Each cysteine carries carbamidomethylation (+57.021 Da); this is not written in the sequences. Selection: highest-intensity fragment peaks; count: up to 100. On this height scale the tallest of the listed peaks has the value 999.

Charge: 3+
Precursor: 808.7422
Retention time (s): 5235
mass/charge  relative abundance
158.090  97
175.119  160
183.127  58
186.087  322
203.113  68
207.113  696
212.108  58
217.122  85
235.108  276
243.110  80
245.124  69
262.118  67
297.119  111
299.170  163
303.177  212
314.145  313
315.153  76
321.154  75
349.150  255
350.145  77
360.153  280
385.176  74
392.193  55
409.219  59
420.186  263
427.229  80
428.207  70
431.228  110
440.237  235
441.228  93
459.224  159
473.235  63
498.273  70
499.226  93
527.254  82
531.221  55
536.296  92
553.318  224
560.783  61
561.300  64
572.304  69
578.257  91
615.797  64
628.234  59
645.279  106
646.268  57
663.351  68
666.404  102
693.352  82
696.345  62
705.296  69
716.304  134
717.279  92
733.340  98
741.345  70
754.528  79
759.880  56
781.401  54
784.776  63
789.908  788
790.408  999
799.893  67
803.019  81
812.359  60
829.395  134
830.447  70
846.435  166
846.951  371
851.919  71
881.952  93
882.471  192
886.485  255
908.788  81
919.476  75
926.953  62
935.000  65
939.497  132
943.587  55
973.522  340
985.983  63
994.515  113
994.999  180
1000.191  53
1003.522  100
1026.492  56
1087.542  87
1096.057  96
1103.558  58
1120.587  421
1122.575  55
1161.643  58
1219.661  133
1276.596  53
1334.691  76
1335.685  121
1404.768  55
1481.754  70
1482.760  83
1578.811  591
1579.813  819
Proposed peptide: SFNAQNALPFDVFSGYLLHQR [0.99]
Formula: C112H162N30O31
Precursor error: +1.0 ppm
Matched intensity: 65%
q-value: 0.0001
Protein match: Myb family DNA-binding domain-containing protein (TGME49_321450, S8FBK3)
Order taken from the database: S1-F2, Q5-L8, G15-Y16
Ion assignments: y1-NH3 (158.090); y1 (175.119); int(NA) (186.087); a2 (207.113); y3-NH3++ (212.108); b2 (235.108); int(QN) (243.110); int(FN) (262.118); int(NAL) (299.170); y2 (303.177); int(NAQ) (314.145); a3 (321.154); b3 (349.150); int(PFD) (360.153); a4 (392.193); b4 (420.186); int(QNAL) (427.229); y3 (440.237); int(PFDV) (459.224); b5-NH3 (531.221); y4-NH3 (536.296); y4 (553.318); y5 (666.404); b7-NH3 (716.304); y13-NH3++ (781.401); y13++ (789.908); y13++ isotope (790.408); b8-NH3 (829.395); y7 (886.485); y8 (973.522); y17-NH3++ (994.515); y9-NH3 (1103.558); y9 (1120.587); y10 (1219.661); y11 (1334.691); y11 isotope (1335.685); y12 (1481.754); y12 isotope (1482.760); y13 (1578.811); y13 isotope (1579.813)

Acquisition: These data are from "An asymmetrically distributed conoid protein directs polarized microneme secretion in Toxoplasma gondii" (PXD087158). organism=Toxoplasma gondii ME49. Conditions of this sample: extract: streptavidin enrichment of biotinylated proteins, in-gel tryptic digest. The protease here was trypsin.